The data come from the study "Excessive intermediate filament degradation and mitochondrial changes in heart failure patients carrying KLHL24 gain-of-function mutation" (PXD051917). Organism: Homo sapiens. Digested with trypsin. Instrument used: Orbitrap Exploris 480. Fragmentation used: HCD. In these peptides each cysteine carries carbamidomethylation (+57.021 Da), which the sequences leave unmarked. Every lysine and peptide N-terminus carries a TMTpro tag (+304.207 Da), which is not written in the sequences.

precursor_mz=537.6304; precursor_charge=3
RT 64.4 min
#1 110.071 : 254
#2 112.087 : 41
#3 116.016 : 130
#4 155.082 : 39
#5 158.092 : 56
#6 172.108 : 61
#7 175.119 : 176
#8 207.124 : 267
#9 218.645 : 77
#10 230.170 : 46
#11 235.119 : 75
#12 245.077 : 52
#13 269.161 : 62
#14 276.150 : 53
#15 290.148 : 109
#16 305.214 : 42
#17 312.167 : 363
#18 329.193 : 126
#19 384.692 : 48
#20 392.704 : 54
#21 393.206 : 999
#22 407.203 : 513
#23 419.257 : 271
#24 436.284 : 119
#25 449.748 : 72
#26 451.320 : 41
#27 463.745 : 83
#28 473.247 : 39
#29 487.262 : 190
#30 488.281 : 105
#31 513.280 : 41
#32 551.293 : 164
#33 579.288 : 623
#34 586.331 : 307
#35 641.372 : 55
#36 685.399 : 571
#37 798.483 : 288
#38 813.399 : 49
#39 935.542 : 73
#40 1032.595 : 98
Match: NCPHIVVGTPGR (prob. 99%)
Monoisotopic mass: 1609.8683 Da | Error: +0.6 ppm | Backbone bonds with an ion: 9 of 11 | From protein: Spliceosome RNA helicase DDX39B (DDX39B, Q13838) | Location: 164-175 | Species: Homo sapiens | Stretches of unproven order: G8-T9, P10-G11
Matched peaks: 175.119 -> y1, 329.193 -> y3, 487.262 -> y5, 586.331 -> y6, 685.399 -> y7, 798.483 -> y8, 935.542 -> y9, 1032.595 -> y10, 419.257 -> b1, 579.288 -> b2, 813.399 -> b4, 407.203 -> b4(2+), 463.745 -> b5(2+), 513.280 -> b6(2+), 158.092 -> y1-NH3, 312.167 -> y3-NH3, 551.293 -> a2, 155.082 -> internal PG, 207.124 -> internal PH-CO, 235.119 -> internal PH, 110.071 -> imm H, 112.087 -> imm R-NH3, 305.214 -> cleaved tag